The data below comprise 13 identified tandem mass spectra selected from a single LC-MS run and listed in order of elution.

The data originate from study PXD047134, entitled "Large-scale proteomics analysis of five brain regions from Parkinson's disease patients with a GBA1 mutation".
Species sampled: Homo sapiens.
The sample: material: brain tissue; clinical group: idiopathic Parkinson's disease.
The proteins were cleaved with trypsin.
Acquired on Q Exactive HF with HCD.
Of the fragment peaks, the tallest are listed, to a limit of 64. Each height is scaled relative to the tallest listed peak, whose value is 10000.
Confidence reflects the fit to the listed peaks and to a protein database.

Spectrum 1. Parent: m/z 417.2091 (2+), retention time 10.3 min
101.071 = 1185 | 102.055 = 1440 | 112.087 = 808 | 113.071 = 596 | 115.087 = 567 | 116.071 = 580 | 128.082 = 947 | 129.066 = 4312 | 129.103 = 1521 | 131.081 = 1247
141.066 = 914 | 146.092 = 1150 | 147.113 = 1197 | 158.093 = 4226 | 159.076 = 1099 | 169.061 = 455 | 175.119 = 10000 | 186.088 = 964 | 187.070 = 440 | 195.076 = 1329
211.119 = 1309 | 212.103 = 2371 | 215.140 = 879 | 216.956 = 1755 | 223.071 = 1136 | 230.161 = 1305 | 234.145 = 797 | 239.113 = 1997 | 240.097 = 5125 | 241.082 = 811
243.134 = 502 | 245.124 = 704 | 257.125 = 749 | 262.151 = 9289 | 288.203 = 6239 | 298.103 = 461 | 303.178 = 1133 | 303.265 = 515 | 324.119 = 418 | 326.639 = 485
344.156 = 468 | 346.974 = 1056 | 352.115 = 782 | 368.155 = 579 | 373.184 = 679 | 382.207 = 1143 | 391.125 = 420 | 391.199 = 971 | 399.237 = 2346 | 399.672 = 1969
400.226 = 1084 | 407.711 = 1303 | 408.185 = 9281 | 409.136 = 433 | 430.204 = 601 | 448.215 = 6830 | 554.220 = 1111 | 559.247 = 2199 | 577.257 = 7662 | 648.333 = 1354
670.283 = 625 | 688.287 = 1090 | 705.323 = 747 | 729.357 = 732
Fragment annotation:
147.113: y1
234.145: y2
648.333: y7
186.088: b2
257.125: b3
129.103: y1-H2O
169.061: b2-NH3
239.113: b3-H2O
240.097: b3-NH3
670.283: b8-NH3
158.093: a2
Best hit: NAANASASK (90%)
Calculated mass: 832.4039 Da | Mass error: -0.3 ppm | Bond coverage: 4 of 8 | Order taken from the database: N1-A2, N4-A7

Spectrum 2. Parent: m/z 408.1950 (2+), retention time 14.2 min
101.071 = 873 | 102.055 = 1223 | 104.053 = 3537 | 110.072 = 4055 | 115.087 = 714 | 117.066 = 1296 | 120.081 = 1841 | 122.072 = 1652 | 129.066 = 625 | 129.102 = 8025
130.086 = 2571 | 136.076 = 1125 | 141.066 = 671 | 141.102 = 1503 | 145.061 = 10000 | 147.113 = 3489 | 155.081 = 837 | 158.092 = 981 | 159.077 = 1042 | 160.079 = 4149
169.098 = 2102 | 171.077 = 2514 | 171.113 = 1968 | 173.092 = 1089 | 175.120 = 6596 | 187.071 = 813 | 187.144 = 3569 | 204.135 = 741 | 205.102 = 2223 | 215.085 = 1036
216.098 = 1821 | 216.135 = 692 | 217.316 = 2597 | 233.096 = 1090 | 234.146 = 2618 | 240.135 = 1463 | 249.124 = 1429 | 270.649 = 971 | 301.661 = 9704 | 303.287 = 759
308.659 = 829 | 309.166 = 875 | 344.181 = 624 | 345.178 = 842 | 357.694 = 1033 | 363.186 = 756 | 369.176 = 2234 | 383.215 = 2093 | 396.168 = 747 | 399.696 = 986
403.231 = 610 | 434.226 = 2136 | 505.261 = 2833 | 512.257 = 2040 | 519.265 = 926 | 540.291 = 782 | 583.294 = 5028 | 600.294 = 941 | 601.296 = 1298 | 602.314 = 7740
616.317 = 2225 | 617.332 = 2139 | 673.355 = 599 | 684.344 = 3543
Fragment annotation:
175.120: y1
383.215: y3
512.257: y4
583.294: y5
684.344: y6
233.096: b2
158.092: y1-NH3
215.085: b2-H2O
205.102: a2
102.055: imm E
104.053: imm M
110.072: imm H
Best hit: MTAEAHR (99%)
Calculated mass: 814.3756 Da | Mass error: -0.2 ppm | Bond coverage: 5 of 6 | Order taken from the database: A5-H6

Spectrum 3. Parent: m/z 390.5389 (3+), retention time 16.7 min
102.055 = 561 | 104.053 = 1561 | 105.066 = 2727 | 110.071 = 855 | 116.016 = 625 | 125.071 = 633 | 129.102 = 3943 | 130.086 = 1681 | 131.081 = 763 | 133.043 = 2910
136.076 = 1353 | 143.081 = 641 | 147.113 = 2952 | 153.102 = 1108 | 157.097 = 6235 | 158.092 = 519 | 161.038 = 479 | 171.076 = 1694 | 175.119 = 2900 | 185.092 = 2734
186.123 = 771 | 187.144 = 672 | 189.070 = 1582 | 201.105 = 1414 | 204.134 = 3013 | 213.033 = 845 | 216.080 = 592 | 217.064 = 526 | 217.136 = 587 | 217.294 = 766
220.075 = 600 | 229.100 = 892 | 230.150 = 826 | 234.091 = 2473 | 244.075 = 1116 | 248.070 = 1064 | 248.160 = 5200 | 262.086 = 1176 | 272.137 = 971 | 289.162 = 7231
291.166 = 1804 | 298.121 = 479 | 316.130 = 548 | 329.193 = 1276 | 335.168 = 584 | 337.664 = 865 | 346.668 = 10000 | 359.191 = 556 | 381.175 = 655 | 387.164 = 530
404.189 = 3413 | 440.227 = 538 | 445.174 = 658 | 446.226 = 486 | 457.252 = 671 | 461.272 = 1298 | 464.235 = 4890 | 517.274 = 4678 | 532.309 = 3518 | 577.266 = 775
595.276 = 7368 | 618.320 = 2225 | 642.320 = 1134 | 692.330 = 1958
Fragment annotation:
175.119: y1
329.193: y3
457.252: y4
642.320: b5
158.092: y1-NH3
440.227: y4-NH3
102.055: imm E
Best hit: IRQEDAQGPR (90%)
Calculated mass: 1168.5949 Da | Mass error: -0.0 ppm | Bond coverage: 4 of 9 | Order taken from the database: I1-D5, G8-P9
Apparently also in the isolation window: SPMSETK (2+, m/z 390.18): y1 147.113, b2 185.092, y2 248.160, b3 316.130, y4 464.235, y5 595.276, y6 692.330

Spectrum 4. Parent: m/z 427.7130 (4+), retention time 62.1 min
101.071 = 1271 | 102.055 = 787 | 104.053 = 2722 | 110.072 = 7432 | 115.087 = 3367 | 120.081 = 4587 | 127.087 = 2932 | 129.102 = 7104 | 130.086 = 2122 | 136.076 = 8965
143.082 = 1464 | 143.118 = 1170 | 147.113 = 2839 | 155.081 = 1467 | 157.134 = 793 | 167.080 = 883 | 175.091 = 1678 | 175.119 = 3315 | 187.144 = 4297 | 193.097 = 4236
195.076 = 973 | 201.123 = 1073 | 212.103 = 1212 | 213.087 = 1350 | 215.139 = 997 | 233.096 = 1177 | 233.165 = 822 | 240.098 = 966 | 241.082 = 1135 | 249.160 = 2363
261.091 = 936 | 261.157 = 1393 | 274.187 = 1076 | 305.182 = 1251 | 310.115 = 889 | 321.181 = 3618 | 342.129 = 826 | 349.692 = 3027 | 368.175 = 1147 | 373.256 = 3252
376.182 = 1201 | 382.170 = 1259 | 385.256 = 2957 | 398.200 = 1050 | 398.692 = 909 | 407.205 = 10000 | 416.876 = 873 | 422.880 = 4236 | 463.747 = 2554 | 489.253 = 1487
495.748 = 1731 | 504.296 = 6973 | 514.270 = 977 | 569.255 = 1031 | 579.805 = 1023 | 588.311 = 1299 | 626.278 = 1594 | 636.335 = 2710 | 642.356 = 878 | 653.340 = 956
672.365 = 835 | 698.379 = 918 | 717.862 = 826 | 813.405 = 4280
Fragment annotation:
147.113: y1
305.182: y3
642.356: y6
579.805: y10++
653.340: y11++
717.862: y12++
143.082: b2
129.102: y1-H2O
130.086: y1-NH3
201.123: y4-NH3++
115.087: a2
102.055: imm E
104.053: imm M
110.072: imm H
120.081: imm F
Best hit: AAMEFHEHLHSIGTK (99%)
Calculated mass: 1706.8199 Da | Mass error: +1.8 ppm | Bond coverage: 7 of 14 | Order taken from the database: H6-L9, H10-I12, G13-T14

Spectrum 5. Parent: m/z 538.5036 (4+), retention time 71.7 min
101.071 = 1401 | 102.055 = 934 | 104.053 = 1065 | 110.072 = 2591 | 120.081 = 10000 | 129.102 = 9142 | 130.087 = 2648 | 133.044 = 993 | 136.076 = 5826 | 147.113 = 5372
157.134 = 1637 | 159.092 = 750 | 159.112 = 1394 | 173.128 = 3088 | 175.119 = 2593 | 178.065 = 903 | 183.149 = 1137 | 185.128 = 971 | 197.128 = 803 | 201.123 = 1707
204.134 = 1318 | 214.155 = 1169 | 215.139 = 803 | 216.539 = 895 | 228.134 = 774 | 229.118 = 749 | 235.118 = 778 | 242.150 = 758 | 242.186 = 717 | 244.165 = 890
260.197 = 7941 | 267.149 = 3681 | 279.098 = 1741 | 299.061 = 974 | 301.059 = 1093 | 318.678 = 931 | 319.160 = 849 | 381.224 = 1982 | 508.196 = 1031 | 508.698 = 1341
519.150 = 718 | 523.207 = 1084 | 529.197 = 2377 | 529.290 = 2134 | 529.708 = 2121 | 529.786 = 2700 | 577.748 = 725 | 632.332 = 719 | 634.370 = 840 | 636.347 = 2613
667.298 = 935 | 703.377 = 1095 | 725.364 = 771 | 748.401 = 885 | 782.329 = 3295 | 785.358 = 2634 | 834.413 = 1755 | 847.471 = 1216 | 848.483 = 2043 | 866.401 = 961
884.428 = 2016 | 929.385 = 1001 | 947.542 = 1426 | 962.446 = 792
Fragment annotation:
147.113: y1
381.224: y3
636.347: y6
318.678: y6++
866.401: y8
577.748: y10++
185.128: b2
785.358: b7
884.428: b8
129.102: y1-H2O
130.087: y1-NH3
157.134: a2
519.150: internal C(+57.02)QDD
101.071: imm Q
110.072: imm H
133.044: imm C(cam)
136.076: imm Y
Best hit: ALAHYDNVIC(+57.02)QDDPSAPHK (90%)
Calculated mass: 2149.9851 Da | Mass error: +0.1 ppm | Bond coverage: 8 of 18 | Order taken from the database: A1-L2, A3-N7, C10-Q11, P14-A16, P17-H18

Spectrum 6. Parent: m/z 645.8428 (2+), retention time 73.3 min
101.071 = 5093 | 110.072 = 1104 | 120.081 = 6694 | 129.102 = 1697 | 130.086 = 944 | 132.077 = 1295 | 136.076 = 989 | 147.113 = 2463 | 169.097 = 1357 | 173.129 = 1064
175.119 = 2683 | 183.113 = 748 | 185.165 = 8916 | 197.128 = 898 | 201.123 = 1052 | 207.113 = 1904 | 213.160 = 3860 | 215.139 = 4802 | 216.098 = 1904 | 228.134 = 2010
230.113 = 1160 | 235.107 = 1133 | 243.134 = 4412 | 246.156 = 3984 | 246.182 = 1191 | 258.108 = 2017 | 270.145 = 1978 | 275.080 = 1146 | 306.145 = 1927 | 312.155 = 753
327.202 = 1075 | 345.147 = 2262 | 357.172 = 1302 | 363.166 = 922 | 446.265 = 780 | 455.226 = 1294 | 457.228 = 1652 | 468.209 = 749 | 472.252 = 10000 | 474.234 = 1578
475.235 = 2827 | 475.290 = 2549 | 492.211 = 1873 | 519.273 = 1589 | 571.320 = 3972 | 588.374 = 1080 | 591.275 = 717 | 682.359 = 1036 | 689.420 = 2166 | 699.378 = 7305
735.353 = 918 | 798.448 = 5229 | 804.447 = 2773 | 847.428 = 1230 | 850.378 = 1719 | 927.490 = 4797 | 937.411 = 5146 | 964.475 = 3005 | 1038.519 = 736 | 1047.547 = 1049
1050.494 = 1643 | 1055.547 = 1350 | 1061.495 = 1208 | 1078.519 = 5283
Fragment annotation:
147.113: y1
246.182: y2
475.290: y4
588.374: y5
689.420: y6
804.447: y7
964.475: y8
1078.519: y9
213.160: b2
327.202: b3
129.102: y1-H2O
130.086: y1-NH3
474.234: y8-NH3++
1061.495: y9-NH3
185.165: a2
101.071: imm Q
Best hit: VLNC(+57.02)DTITQVK (99%)
Calculated mass: 1289.6649 Da | Mass error: +4.7 ppm | Bond coverage: 8 of 10 | Order taken from the database: V1-L2, T8-Q9
Apparently also in the isolation window: FSQEVQVPEAR (2+, m/z 645.33): y1 175.119, b2 235.107, y2 246.156, b3 363.166, y4 472.252, b4 492.211, y5 571.320, b5 591.275, y6 699.378, y7 798.448, y8 927.490, y9 1055.547

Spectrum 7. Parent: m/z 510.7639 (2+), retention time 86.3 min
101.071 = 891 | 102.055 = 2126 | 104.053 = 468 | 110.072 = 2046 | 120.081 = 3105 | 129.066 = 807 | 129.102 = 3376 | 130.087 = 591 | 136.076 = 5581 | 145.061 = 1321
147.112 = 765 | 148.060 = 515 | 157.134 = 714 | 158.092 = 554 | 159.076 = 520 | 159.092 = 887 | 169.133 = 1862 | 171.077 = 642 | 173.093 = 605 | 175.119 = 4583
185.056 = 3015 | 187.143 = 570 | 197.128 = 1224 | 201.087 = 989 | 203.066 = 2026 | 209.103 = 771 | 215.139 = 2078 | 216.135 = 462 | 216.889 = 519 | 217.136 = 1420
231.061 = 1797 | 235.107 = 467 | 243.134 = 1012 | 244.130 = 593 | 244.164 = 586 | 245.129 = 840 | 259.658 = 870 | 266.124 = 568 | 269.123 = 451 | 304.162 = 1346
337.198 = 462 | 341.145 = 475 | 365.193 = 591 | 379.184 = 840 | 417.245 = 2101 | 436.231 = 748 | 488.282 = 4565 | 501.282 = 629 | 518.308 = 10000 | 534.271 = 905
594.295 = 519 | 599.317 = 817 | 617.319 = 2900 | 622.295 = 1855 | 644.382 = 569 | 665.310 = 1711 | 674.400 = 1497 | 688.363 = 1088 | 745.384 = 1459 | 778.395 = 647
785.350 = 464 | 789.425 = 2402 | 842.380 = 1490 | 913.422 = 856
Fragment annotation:
147.112: y1
534.271: y4
665.310: y5
778.395: y6
243.134: b2
129.102: y1-H2O
130.087: y1-NH3
102.055: a1
215.139: a2
104.053: imm M
Best hit: ELIMC(+57.02)NIK (90%)
Calculated mass: 1019.5144 Da | Mass error: -1.1 ppm | Bond coverage: 4 of 7 | Order taken from the database: E1-L2, C5-I7

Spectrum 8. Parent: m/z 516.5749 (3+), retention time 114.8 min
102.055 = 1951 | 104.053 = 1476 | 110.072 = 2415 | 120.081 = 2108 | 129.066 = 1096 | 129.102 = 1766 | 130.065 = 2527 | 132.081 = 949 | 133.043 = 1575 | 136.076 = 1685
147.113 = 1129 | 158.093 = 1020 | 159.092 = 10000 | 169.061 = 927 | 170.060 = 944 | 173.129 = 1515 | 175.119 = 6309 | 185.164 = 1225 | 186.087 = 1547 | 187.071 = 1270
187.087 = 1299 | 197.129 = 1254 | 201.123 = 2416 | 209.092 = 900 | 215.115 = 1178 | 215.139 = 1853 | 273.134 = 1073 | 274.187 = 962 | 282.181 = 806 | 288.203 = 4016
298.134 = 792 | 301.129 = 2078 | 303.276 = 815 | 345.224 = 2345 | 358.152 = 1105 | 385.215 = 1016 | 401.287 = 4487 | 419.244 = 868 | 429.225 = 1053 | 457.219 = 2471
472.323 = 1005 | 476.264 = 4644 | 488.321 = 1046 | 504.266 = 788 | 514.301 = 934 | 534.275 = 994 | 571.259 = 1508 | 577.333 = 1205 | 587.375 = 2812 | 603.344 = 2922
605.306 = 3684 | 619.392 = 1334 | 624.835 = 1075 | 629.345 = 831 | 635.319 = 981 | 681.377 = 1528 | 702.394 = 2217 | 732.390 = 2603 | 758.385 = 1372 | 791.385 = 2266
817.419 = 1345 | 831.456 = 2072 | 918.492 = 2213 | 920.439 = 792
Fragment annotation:
175.119: y1
288.203: y2
401.287: y3
702.394: y5
817.419: y6
301.129: b2
358.152: b3
457.219: b4
571.259: b5
158.093: y1-NH3
273.134: a2
429.225: a4
110.072: imm H
133.043: imm C(cam)
136.076: imm Y
159.092: imm W
Best hit: HYGVNC(+57.02)DDWLLR (99%)
Calculated mass: 1546.6987 Da | Mass error: +2.7 ppm | Bond coverage: 9 of 11 | Order taken from the database: H1-Y2, D8-W9
Apparently also in the isolation window: KQQMLEWEMAVR (3+, m/z 516.93): y2 274.187, y3 345.224, y4 476.264, y5 605.306, b5 629.345, b6 758.385, y6 791.385

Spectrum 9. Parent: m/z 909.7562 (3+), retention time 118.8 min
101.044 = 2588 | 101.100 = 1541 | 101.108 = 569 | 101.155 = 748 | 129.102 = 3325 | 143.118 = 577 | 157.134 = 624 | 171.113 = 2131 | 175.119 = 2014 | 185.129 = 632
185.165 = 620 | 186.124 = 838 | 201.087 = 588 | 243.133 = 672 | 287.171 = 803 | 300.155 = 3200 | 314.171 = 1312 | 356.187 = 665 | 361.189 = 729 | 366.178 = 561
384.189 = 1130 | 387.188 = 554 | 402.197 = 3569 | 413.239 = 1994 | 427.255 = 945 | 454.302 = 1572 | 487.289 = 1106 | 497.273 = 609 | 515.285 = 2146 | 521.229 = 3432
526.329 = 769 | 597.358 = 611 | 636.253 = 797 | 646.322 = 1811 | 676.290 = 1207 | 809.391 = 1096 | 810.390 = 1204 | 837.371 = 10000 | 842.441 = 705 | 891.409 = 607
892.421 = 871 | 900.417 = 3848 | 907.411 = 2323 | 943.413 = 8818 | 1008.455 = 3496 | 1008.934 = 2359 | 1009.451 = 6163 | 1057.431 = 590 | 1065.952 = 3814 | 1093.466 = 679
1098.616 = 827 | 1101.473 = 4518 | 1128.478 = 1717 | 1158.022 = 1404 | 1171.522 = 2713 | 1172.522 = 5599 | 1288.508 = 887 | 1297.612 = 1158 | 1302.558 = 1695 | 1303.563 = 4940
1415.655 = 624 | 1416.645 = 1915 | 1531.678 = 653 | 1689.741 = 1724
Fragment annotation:
175.119: y1
676.290: y6
837.371: y15++
943.413: y17++
1008.934: y18++
1065.952: y19++
1101.473: y20++
1158.022: y21++
171.113: b2
300.155: b3
413.239: b4
526.329: b5
597.358: b6
842.441: b8
1057.431: y19-NH3++
143.118: a2
314.171: internal AEL
427.255: internal AELL
Best hit: VAELLANMPDPTQDEVRGDGEEGER (90%)
Calculated mass: 2726.2454 Da | Mass error: +0.5 ppm | Bond coverage: 10 of 24 | Order taken from the database: V1-A2, P9-D10, P11-D19, G20-E24

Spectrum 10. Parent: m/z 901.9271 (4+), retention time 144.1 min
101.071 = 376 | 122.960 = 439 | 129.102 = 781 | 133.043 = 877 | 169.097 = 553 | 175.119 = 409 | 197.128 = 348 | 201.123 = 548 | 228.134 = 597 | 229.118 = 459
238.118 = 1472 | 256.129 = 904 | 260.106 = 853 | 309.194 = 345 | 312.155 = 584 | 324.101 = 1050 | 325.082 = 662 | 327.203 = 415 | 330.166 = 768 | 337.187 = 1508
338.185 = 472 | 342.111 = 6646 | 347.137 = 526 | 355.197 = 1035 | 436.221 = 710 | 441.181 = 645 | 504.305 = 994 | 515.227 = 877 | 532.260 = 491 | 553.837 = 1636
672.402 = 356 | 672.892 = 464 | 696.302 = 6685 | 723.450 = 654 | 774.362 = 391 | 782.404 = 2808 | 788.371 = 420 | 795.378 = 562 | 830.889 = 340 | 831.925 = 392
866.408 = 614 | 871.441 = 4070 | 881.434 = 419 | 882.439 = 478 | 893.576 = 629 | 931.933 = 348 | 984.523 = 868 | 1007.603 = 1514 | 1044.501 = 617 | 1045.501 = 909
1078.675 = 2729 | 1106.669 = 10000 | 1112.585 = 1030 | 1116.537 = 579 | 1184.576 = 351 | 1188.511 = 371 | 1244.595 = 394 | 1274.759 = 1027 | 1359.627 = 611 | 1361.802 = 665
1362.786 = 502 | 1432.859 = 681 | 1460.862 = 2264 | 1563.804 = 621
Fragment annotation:
175.119: y1
338.185: y2
532.260: y4
871.441: y7
436.221: y7++
984.523: y8
1112.585: y9
830.889: b14++
866.408: b15++
931.933: b16++
515.227: y4-NH3
1188.511: b21-H2O++
101.071: imm Q
Best hit: KLEDAEKEEEQSMLAMEDEGTVQLPLEGHYR (90%)
Calculated mass: 3603.6709 Da | Mass error: +2.3 ppm | Bond coverage: 9 of 30 | Order taken from the database: K1-L14, E17-V22, P25-E27, G28-H29

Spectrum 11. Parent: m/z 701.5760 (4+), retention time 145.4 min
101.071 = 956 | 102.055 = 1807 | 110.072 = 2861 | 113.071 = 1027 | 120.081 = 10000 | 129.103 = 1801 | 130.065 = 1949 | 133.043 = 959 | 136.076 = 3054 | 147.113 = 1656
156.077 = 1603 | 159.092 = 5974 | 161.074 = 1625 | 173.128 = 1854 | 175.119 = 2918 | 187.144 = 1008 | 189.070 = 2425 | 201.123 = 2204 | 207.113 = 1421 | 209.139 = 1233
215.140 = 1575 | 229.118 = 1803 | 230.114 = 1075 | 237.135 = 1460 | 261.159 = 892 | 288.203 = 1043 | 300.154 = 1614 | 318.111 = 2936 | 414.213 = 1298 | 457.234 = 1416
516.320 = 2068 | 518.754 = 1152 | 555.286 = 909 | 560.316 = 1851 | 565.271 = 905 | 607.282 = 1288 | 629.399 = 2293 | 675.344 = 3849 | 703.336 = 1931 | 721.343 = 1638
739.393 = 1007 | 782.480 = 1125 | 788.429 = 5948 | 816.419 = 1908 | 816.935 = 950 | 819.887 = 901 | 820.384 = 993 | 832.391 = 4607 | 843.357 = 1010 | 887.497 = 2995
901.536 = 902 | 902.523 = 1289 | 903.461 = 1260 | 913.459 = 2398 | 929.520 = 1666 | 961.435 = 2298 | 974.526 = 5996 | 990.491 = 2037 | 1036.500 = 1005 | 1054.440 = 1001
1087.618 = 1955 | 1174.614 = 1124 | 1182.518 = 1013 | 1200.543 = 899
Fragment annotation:
175.119: y1
288.203: y2
832.391: y7
961.435: y8
237.135: b2
607.282: b10++
721.343: b12++
819.887: b15-H2O++
209.139: a2
102.055: imm E
110.072: imm H
120.081: imm F
159.092: imm W
820.384: b15-H2O++ isotope
Best hit: HVTENRDDVFLDGTGWEGGDEWIR (90%)
Calculated mass: 2802.2634 Da | Mass error: +4.1 ppm | Bond coverage: 7 of 23 | Order taken from the database: H1-V2, T3-F10, L11-D12, G13-W16, G18-W22

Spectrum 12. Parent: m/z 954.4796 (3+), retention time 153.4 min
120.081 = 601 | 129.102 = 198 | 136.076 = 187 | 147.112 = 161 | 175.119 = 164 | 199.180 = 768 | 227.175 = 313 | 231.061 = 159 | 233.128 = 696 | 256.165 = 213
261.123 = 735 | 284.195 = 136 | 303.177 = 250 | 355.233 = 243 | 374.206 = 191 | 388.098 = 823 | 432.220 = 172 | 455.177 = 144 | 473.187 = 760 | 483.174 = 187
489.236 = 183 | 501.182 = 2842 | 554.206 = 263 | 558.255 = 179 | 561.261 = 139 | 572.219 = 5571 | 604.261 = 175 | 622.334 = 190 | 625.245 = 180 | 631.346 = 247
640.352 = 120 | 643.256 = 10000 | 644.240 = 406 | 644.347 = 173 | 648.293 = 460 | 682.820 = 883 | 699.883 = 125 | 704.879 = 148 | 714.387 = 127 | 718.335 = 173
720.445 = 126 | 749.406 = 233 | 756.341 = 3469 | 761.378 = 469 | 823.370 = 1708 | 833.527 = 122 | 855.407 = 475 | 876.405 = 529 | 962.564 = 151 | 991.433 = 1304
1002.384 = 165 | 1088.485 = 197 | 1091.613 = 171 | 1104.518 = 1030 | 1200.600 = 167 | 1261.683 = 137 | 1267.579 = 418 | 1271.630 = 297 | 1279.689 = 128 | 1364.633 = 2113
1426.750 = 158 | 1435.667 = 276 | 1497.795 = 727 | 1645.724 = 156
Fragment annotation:
175.119: y1
303.177: y2
432.220: y3
561.261: y4
648.293: y5
761.378: y6
876.405: y7
991.433: y8
1104.518: y9
1267.579: y10
1364.633: y11
682.820: y11++
1435.667: y12
718.335: y12++
227.175: b2
720.445: b6
833.527: b7
962.564: b8
1091.613: b9
1279.689: b11
640.352: b11++
1426.750: b12
1497.795: b13
749.406: b13++
1261.683: b11-H2O
631.346: b11-H2O++
704.879: b12-H2O++
1271.630: b22-NH3++
199.180: a2
374.206: internal PYI
489.236: internal PYID
604.261: internal PYIDD
120.081: imm F
136.076: imm Y
Best hit: IIKDHLLEESTFAPYIDDLSEEQR (99%)
Calculated mass: 2860.4131 Da | Mass error: +1.4 ppm | Bond coverage: 18 of 23 | Order taken from the database: K3-L6, S10-T11

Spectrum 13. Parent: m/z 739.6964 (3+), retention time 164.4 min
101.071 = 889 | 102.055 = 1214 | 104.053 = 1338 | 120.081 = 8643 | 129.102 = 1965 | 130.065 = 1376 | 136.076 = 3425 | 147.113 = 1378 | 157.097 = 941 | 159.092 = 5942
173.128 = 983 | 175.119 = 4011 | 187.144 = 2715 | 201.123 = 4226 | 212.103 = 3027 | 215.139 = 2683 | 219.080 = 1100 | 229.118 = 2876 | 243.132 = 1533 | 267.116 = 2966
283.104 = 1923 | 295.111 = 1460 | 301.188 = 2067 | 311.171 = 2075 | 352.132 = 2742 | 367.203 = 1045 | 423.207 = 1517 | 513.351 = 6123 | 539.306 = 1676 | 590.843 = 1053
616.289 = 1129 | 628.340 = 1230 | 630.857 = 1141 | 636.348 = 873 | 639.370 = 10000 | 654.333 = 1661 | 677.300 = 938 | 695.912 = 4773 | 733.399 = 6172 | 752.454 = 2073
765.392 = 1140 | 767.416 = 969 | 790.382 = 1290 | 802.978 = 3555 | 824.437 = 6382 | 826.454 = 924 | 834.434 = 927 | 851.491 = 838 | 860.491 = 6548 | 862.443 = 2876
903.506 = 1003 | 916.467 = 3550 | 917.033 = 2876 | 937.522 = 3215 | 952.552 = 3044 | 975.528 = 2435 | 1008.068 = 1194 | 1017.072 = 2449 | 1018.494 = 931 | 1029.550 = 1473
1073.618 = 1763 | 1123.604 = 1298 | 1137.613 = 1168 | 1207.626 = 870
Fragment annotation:
175.119: y1
539.306: y4
654.333: y5
767.416: y6
824.437: y7
937.522: y8
1123.604: y9
157.097: b2
129.102: a2
102.055: imm E
120.081: imm F
159.092: imm W
Best hit: VGFGNVEDEFWLGLDNIHR (90%)
Calculated mass: 2216.0651 Da | Mass error: +1.0 ppm | Bond coverage: 8 of 18 | Order taken from the database: V1-G2, F3-F10, N16-H18
Apparently also in the isolation window: MYGVLPWNAFPGK (2+, m/z 740.38): y1 147.113, b2 295.111, y3 301.188, b3 352.132, y8 916.467, y9 1029.550